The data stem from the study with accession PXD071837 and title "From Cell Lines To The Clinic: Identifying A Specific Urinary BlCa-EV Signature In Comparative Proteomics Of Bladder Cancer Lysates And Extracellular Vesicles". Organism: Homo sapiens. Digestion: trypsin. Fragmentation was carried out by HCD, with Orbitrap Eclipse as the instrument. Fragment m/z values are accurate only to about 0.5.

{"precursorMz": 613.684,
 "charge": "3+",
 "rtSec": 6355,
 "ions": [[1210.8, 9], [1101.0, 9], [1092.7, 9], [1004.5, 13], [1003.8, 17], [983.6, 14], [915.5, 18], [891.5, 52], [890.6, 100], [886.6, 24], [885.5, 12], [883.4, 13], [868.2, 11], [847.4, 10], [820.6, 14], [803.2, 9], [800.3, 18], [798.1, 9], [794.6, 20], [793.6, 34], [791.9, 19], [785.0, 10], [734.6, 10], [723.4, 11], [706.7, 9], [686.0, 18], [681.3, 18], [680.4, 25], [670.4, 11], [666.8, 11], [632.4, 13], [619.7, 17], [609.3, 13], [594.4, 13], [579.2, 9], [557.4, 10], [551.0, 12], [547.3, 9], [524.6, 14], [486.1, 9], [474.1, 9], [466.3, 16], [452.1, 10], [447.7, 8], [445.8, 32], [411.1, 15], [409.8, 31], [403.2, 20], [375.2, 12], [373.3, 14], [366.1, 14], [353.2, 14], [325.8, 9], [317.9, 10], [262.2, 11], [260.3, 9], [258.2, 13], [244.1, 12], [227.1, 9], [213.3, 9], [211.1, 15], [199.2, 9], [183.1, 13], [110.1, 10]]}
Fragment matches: 260.3: y2 +LK; 373.3: y3 +L; 680.4: y6 +GSY; 793.6: y7 +L; 890.6: y8 +P; 445.8: y8++; 1003.8: y9 +L; 791.9: y14++; 258.2: b2 +QE; 375.2: b6++; 1210.8: y11-NH3; 353.2: b3-H2O; 594.4: b5-H2O; 409.8: b7-H2O++ or y11+++; 466.3: b4-H2O or b8-H2O++; 110.1: H immonium; 794.6: y7 isotope; 891.5: y8 isotope
Possible identities: {"QELLQHSLPLGSYLLK": 0.98}
Mods: none | Molecular formula: C85H139N21O24 | Intensity explained: 44% | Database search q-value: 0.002 | Protein: Pleckstrin homology domain-containing family G member 3 (PLEKHG3, A1L390) | Species: Homo sapiens | Precursor neutral mass: 1838.030 Da | Order taken from the database: Q1-E2, L3-H6, G11-Y13, L15-K16